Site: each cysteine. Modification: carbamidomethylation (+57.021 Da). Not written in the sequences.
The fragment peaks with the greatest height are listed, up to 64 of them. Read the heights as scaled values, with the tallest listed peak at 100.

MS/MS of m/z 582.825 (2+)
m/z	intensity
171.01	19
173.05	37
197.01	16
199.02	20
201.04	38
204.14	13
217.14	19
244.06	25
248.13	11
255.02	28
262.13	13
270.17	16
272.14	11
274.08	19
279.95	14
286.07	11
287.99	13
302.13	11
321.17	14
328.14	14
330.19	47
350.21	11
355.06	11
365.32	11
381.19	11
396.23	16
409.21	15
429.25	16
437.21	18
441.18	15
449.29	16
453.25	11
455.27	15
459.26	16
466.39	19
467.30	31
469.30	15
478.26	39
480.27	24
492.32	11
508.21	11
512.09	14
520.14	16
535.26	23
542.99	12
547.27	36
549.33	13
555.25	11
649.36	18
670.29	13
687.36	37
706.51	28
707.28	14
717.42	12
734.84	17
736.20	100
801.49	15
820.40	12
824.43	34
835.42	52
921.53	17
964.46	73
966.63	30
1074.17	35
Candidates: {"VVAAHLDNTPK": 0.99}
Mods: none; Share of listed intensity explained: 23%; Backbone bonds with an ion: 7 of 10; Precursor neutral mass: 1163.635 Da; Residues whose order the peaks leave open: L6-D7, P10-K11
Matched peaks:
171.01	19	a2
173.05	37	?
197.01	16	?
199.02	20	b2
201.04	38	?
204.14	13	?
217.14	19	?
244.06	25	y2
248.13	11	?
255.02	28	?
262.13	13	?
270.17	16	b3
272.14	11	?
274.08	19	?
279.95	14	?
286.07	11	?
287.99	13	?
302.13	11	?
321.17	14	?
328.14	14	y3-17
330.19	47	?
350.21	11	?
355.06	11	?
365.32	11	?
381.19	11	?
396.23	16	?
409.21	15	?
429.25	16	?
437.21	18	?
441.18	15	y4-18
449.29	16	?
453.25	11	?
455.27	15	?
459.26	16	y4
466.39	19	?
467.30	31	?
469.30	15	?
478.26	39	b5
480.27	24	?
492.32	11	?
508.21	11	?
512.09	14	?
520.14	16	?
535.26	23	?
542.99	12	?
547.27	36	?
549.33	13	?
555.25	11	?
649.36	18	?
670.29	13	?
687.36	37	y6
706.51	28	b7
707.28	14	?
717.42	12	?
734.84	17	?
736.20	100	?
801.49	15	?
820.40	12	b8
824.43	34	y7
835.42	52	?
921.53	17	b9
964.46	73	?
966.63	30	y9
1074.17	35	?

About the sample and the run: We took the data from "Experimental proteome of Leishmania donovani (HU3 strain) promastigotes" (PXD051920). The sample comes from Leishmania donovani. Recorded for this sample: strain: HU3; material: promastigote cells; time: mid-logarithmic growth phase; medium: RPMI with 10% fetal bovine serum and hemin. Proteolytic enzyme: trypsin. Instrument = LTQ Orbitrap Velos. MS2 resolution: low (0.5 m/z tolerance).